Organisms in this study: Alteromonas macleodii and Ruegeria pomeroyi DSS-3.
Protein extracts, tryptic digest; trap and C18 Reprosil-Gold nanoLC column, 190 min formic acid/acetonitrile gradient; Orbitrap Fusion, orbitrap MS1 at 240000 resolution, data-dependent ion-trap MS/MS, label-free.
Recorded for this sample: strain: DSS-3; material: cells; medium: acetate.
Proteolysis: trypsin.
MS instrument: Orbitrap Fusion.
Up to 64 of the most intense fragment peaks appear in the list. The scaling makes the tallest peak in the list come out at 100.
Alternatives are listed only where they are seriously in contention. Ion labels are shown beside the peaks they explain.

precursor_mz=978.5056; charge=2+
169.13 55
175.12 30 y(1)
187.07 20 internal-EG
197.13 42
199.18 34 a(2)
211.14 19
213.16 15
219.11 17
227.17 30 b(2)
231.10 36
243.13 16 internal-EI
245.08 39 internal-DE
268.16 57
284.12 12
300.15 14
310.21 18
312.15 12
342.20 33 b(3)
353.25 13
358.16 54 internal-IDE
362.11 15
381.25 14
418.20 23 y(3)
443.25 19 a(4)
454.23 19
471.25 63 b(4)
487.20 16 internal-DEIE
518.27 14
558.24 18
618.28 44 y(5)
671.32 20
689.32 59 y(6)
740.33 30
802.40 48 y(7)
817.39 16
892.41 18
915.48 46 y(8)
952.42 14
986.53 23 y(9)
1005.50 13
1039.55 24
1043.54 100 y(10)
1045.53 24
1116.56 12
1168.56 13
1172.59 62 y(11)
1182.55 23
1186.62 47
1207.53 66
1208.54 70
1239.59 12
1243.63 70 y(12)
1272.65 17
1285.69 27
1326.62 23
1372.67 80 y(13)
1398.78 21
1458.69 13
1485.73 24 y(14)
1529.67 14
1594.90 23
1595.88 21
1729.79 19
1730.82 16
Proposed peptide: IIDEIEAEGALLAAENER
Probability correct: 0.90
PTMs: none
Molecular formula: C83H138N22O32
Theoretical neutral mass: 1954.9848 Da
Precursor mass error: +6.1 ppm
Explained intensity: 49%
Backbone bonds with an ion: 14 of 17
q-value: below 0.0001
Source protein: Outer membrane protein, OmpH family (SPO1671, Q5LSU5)
Taxon: Ruegeria pomeroyi
Order taken from the database: A14-E15, N16-E17